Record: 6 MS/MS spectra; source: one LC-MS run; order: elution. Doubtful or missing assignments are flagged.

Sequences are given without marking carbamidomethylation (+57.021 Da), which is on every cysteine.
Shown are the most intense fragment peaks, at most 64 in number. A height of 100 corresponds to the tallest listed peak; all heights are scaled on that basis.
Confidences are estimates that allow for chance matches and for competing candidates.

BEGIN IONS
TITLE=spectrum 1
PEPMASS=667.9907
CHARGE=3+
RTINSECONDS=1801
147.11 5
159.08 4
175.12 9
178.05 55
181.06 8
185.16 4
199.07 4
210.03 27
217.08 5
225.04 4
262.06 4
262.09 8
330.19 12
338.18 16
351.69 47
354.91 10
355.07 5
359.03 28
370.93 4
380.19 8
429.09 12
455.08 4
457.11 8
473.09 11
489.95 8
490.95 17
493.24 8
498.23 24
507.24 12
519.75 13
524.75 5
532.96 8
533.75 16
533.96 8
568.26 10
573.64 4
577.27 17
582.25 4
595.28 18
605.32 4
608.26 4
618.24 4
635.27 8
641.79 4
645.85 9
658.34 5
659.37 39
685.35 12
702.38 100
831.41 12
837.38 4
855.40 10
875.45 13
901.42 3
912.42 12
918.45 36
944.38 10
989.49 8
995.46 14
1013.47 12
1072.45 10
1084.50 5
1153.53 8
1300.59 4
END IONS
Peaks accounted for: 147.11 [y1], 159.08 [internal GT], 199.07 [internal SE-H2O], 217.08 [internal SE], 351.69 [y6^2], 380.19 [b3], 498.23 [b9-H2O^2], 507.24 [b9^2], 533.75 [b10-H2O^2], 577.27 [b5-H2O], 595.28 [b5], 605.32 [y5], 641.79 [b12-H2O^2], 685.35 [y6-NH3], 702.38 [y6], 831.41 [y7], 837.38 [b7-H2O], 855.40 [b7], 901.42 [y8-NH3], 912.42 [b8], 918.45 [y8], 989.49 [y9], 995.46 [b9-H2O], 1013.47 [b9], 1084.50 [b10], 1153.53 [b11-H2O], 1300.59 [b12]
Proposed peptides:
1) ELHNTPYGTASEPSEK[+43.0058]AK	90%

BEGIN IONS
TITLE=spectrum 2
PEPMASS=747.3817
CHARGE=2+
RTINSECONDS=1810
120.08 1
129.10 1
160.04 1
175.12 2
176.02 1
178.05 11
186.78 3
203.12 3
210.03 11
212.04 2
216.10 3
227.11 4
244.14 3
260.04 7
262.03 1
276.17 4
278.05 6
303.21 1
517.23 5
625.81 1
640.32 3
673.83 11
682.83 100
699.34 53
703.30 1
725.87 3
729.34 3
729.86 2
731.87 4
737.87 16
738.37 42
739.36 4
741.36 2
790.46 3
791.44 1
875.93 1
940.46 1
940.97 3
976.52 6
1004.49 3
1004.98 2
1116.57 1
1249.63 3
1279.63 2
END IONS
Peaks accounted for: 129.10 [y1-H2O], 227.11 [b2-NH3], 244.14 [b2], 303.21 [y2], 517.23 [b5], 673.83 [b13^2], 703.30 [b7], 737.87 [precursor-H2O^2], 738.37 [precursor-NH3^2], 790.46 [y7], 976.52 [y9], 1249.63 [y12]
Proposed peptides:
1) SRSGEGEVSGLMRK selected as M+1	80%

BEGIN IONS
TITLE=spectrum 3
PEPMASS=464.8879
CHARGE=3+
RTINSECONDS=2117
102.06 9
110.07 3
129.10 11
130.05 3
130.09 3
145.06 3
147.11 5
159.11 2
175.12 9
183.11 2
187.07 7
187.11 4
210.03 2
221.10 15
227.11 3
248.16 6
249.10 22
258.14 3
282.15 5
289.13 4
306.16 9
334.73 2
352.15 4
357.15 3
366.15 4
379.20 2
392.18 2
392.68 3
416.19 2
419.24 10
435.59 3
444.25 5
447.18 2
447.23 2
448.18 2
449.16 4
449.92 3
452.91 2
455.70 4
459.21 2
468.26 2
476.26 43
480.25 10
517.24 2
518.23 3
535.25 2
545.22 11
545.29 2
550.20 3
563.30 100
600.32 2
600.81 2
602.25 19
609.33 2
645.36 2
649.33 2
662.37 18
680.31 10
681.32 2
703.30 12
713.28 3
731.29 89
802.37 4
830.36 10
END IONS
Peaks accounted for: 102.06 [imm(E)], 145.06 [internal SG], 159.11 [internal VS-CO], 175.12 [y1], 187.07 [internal GE], 187.11 [internal VS], 227.11 [b2-NH3], 258.14 [internal SGL], 282.15 [y5^2], 289.13 [y2-NH3], 306.16 [y2], 357.15 [b7-H2O^2], 366.15 [b7^2], 416.19 [b4], 419.24 [y3], 459.21 [b9^2], 476.26 [y4], 535.25 [b11-H2O^2], 563.30 [y5], 602.25 [b6], 662.37 [y6], 703.30 [a7], 713.28 [b7-H2O], 731.29 [b7], 802.37 [a8], 830.36 [b8]
Proposed peptides:
1) SRS[+27.9949]GEGEVSGLMR	55%
2) [+27.9949]-SRSGEGEVSGLMR	20%
3) S[+27.9949]RSGEGEVSGLMR	10%
Too few site-determining ions to place the modification firmly.

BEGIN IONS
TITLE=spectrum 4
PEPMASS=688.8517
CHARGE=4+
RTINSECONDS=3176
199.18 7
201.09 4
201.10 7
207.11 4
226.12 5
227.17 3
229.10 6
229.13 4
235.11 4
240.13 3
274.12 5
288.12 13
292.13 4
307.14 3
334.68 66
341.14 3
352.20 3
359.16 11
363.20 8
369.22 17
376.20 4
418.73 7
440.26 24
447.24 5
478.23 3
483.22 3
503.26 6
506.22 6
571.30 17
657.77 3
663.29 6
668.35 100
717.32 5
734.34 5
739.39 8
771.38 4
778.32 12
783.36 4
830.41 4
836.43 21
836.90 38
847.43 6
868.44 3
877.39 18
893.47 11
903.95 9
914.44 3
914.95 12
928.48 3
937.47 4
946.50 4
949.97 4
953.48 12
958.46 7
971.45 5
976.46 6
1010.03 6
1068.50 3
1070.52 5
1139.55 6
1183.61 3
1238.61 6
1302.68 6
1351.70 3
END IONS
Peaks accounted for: 201.09 [internal AE], 201.10 [internal PM-CO], 226.12 [internal GPA], 229.10 [internal PM], 229.13 [internal GK[+43.0058]], 288.12 [b3], 334.68 [y6^2], 341.14 [b4-H2O], 352.20 [y3-NH3], 359.16 [b4], 369.22 [y3], 376.20 [internal FGK[+43.0058]], 418.73 [y8^2], 440.26 [y4], 447.24 [y9^2], 478.23 [a5], 506.22 [b5], 571.30 [y5], 668.35 [y6], 717.32 [b7-NH3], 734.34 [b7], 739.39 [y7], 830.41 [b8-NH3], 847.43 [b8], 868.44 [y17^2], 893.47 [y9], 903.95 [y18^2], 946.50 [b9], 949.97 [b19-H2O^2], 953.48 [y19^2], 1010.03 [y20^2], 1302.68 [b12]
Proposed peptides:
1) SAEAFGK[+43.0058]IVAERPGTNSTGPAPMAPPR	90%

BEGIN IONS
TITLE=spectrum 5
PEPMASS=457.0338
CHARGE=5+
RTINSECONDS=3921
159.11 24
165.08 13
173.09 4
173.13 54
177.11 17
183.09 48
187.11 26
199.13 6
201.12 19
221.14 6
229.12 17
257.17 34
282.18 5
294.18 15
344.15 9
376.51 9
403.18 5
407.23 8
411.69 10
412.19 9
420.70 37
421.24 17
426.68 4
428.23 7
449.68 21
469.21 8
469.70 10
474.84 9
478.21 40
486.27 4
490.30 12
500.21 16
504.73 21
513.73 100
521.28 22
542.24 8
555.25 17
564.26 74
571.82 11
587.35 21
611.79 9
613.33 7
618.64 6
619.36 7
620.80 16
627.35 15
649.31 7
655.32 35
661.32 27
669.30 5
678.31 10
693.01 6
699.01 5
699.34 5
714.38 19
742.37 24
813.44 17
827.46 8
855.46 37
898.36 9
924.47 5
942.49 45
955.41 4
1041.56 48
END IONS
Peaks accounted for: 159.11 [a2], 173.09 [internal TA], 173.13 [internal SL-CO], 187.11 [b2], 201.12 [internal SL], 229.12 [internal LD], 282.18 [b3-H2O], 294.18 [y2], 344.15 [internal DLD], 407.23 [b7^2], 469.21 [y8-H2O^2], 469.70 [y8-NH3^2], 478.21 [y8^2], 486.27 [internal SLER], 490.30 [y4], 504.73 [y9-H2O^2], 513.73 [y9^2], 521.28 [b9^2], 555.25 [y10-H2O^2], 564.26 [y10^2], 587.35 [y5], 611.79 [y11-H2O^2], 620.80 [y11^2], 661.32 [y17^3], 678.31 [y12^2], 699.01 [y18^3], 813.44 [b7], 955.41 [y8], 1041.56 [b9]
Proposed peptides:
1) VSLERLDLDLTADSQPPVFK + a calcium ion in place of two protons (+37.947 Da) (site open)	90%

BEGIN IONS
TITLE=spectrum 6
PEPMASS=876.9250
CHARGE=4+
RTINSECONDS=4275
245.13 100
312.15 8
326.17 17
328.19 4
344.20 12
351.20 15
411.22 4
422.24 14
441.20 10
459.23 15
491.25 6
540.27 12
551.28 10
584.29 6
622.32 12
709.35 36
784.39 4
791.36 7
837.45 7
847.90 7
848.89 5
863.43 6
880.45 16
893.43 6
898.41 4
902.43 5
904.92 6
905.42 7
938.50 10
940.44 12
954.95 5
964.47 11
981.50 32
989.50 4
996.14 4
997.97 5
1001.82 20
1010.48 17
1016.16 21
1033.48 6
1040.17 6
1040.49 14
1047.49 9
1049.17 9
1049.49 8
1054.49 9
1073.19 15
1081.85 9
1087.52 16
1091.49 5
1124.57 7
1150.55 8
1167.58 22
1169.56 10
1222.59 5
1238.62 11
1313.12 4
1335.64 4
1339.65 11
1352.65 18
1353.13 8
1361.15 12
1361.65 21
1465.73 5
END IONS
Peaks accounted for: 245.13 [b2], 312.15 [internal VDP], 326.17 [internal PVE], 328.19 [internal IVD], 344.20 [b3], 351.20 [y3], 411.22 [internal VDPV], 422.24 [y4], 441.20 [internal DPVE], 459.23 [b4], 491.25 [y9^2], 551.28 [y5], 584.29 [y10^2], 622.32 [y6], 709.35 [y7], 784.39 [b7], 863.43 [b8-H2O], 880.45 [y8], 964.47 [y9-NH3], 981.50 [y9], 1016.16 [y26^3], 1054.49 [y27^3], 1087.52 [y28^3], 1150.55 [y10-NH3], 1167.58 [y10], 1169.56 [b20^2], 1238.62 [y11], 1313.12 [b22^2], 1335.64 [y12-NH3], 1352.65 [y12], 1361.15 [y23^2], 1361.65 [y23^2+i], 1465.73 [y13]
Proposed peptides:
1) MIVDPVEPHGEMKFQWDLNAWTK[+43.0058]SAEAFGK	90%

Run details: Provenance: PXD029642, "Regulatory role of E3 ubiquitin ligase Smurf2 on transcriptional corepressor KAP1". The biological material was derived from Homo sapiens. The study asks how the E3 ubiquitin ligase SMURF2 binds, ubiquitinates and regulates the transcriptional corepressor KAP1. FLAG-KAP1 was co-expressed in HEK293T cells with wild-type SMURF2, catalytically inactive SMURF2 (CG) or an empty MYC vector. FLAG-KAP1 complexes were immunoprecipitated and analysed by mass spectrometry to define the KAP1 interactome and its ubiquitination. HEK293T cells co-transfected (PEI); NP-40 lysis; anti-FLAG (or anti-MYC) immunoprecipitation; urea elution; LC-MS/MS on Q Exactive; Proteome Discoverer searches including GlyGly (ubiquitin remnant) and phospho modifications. The sample: strain: HEK293T; material: cells; genotype: FLAG-KAP1 overexpression. Digestion enzyme: trypsin. The instrument in this experiment was Q Exactive; ions were fragmented by HCD.